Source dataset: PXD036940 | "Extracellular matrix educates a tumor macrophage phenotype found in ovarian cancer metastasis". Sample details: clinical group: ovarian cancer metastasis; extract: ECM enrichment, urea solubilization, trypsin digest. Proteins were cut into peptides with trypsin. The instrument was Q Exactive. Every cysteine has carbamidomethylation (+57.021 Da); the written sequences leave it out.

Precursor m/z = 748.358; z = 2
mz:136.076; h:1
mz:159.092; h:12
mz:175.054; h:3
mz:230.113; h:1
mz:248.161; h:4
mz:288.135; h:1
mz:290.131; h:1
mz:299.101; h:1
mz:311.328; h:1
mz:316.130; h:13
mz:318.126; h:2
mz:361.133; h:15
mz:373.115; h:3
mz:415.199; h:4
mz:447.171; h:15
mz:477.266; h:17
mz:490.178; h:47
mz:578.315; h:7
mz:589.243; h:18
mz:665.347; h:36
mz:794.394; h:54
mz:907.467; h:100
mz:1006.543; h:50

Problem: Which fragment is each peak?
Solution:
248.161 → y2
477.266 → y4
578.315 → y5
665.347 → y6
794.394 → y7
907.467 → y8
1006.543 → y9
175.054 → b1
361.133 → b2
490.178 → b3
589.243 → b4
230.113 → internal TQ
288.135 → internal WE-CO
316.130 → internal WE
415.199 → internal WEV
159.092 → Imm-W

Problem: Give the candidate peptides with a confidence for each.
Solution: [Carbamyl]-MWEVLESTTQTK
Estimated probability: 0.90